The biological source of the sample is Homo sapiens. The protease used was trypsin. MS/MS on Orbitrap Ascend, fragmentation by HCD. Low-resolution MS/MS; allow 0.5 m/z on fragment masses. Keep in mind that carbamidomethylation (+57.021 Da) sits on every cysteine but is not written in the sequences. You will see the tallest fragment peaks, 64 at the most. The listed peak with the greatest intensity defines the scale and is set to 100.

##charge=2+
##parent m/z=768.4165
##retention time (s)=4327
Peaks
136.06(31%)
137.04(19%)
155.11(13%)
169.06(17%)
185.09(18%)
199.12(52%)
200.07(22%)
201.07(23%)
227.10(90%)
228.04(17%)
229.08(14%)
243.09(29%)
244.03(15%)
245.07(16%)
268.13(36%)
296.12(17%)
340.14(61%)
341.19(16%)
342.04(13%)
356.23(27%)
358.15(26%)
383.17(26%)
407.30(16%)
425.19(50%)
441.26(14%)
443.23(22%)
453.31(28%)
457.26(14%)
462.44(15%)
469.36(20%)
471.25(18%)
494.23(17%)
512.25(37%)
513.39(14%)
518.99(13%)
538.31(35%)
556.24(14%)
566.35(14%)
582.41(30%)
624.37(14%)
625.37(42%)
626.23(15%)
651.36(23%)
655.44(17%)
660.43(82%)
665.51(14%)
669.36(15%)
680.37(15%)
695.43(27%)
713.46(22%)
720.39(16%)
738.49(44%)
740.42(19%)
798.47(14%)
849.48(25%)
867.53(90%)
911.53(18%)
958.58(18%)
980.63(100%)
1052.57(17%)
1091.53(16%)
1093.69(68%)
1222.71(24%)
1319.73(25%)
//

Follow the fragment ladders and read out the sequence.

At charge 2+, a precursor m/z of 768.4165 gives a neutral mass of 1534.818 Da.

y ladder from the C-terminus, baseline water + proton = 19.018:
y(n) 155.11: +136.09 = a stretch that the mass alone does not identify
y(n) 268.13: +113.02 = L/I
y(n) 383.17: +115.04 = D
y(n) 512.25: +129.08 = E
y(n) 625.37: +113.12 = L/I
y(n) 738.49: +113.12 = L/I
y(n) 867.53: +129.04 = E
y(n) 980.63: +113.10 = L/I
y(n) 1093.69: +113.06 = L/I
y(n) 1222.71: +129.02 = E
y(n) 1319.73: +97.02 = P
Remainder from the last y ion to MH+: 216.10 = a gap that may be D + T, or E + S (this step gives no order)

b fragments, read from the N-terminus, starting with one proton (1.007):
b(n) 443.23: +442.22 = a stretch that the mass alone does not identify
b(n) 556.24: +113.01 = L/I
b(n) 669.36: +113.12 = L/I
b(n) 798.47: +129.11 = E
b(n) 911.53: +113.06 = L/I

Partial sequence: <gap 216.10>PELLELLEDL<gap 136.09>. L = Leu or Ile.

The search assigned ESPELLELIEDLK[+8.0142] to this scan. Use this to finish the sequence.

Gap 216.10 -> ES (216.075)
Gap 136.09 -> K[+8.0142] (136.109)
Peptide mass: 1534.822 Da (calculated).

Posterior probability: 99%
Fragment matches: 155.11 y1+, 268.13 y2+, 383.17 y3+, 512.25 y4+, 625.37 y5+, 738.49 y6+, 867.53 y7+, 980.63 y8+, 1093.69 y9+, 1222.71 y10+, 1319.73 y11+, 660.43 y11++, 443.23 b4+, 556.24 b5+, 669.36 b6+, 798.47 b7+, 911.53 b8+, 494.23 y4-H2O+, 849.48 y7-H2O+, 199.12 b2-H2O+, 296.12 b3-H2O+, 425.19 b4-H2O+, 651.36 b6-H2O+, 538.31 b5-H2O+ or y9-H2O++, 513.39 y4+ M+1, 626.23 y5+ M+1